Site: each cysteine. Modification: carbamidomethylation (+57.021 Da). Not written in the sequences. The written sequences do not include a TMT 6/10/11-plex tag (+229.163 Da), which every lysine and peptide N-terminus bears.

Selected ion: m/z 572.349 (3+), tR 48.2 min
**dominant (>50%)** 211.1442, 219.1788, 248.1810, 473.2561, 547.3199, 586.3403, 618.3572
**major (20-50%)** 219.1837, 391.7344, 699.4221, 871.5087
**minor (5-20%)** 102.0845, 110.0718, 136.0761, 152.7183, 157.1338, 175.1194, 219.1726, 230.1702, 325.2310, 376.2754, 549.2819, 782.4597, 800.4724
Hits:
1) NEILTAILASLTAR	very high
Modified residues: only the fixed ones; Formula: C73[13C]4H136N19[15N]O23; Monoisotopic mass: 1714.0192 Da; Matched intensity: 46%; Bonds covered: 8 of 13; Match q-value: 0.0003; Protein match: Alpha-ketoglutarate-dependent dioxygenase FTO (FTO, Q9C0B1); Species: Homo sapiens; Observed mass: 1714.025 Da
Fragment ions:
175.1194: y1
230.1702: intact tag
473.2561: b2
547.3199: y5
586.3403: b3
618.3572: y6
699.4221: b4
782.4597: b5-H2O
800.4724: b5
871.5087: b6

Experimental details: Origin (species): Homo sapiens. Protein digestion was performed with trypsin. For these spectra the fragmentation method was HCD.